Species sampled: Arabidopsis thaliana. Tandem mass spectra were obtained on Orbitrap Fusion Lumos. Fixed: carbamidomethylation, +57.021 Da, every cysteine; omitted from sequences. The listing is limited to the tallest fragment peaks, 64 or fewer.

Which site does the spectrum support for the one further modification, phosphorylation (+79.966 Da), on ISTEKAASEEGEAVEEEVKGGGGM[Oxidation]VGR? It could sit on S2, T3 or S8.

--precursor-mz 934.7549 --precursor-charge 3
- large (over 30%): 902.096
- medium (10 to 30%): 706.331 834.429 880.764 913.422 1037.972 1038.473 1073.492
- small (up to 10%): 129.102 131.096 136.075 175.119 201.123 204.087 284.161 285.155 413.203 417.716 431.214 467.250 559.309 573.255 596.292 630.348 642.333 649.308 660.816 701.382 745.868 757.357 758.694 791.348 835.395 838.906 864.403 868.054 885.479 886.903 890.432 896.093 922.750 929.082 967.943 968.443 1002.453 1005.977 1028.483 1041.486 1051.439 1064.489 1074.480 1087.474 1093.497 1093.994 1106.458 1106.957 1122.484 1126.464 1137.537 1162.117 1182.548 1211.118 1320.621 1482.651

Evidence: b4 at 431.214, b6 at 630.348 and b7 at 701.382. Fits S8. Does not fit T3. The ion evidence from b4 at 431.214, b6 at 630.348 and b7 at 701.382 matches a modified S8 and not a modification on S2. site: S8 | peptide: ISTEKAAS[Phospho]EEGEAVEEEVKGGGGM[Oxidation]VGR.

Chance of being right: 0.99
Peak assignments: 902.096 [p-H3PO4+++]; 706.331 [y8]; 1038.473 [y21-H3PO4++ isotope]; 1073.492 [y22-H3PO4++]; 913.422 [p-CH4SO+++]; 1037.972 [y21-H3PO4++]; 834.429 [y9]; 630.348 [b6]; 929.082 [p-NH3+++]; 642.333 [y8-CH4SO]; 838.906 [y17++]; 1002.453 [y20-H3PO4++]; 968.443 [y19++ isotope]; 1137.537 [y23-H3PO4++]; 701.382 [b7]; 649.308 [y7]; 757.357 [b15-H3PO4++]; 431.214 [b4]; 596.292 [y12++]; 1051.439 [y20++]; 1122.484 [y22++]; 417.716 [y9++]; 1028.483 [b10-H3PO4]; 1320.621 [y13]; 559.309 [b5]; 745.868 [y15++]; 660.816 [y13++]; 467.250 [y10++]; 967.943 [y19++]; 868.054 [y25+++]; 201.123 [b2]; 1126.464 [b10]; 284.161 [b3-H2O]; 175.119 [y1]; 413.203 [b4-H2O]; 1482.651 [b14]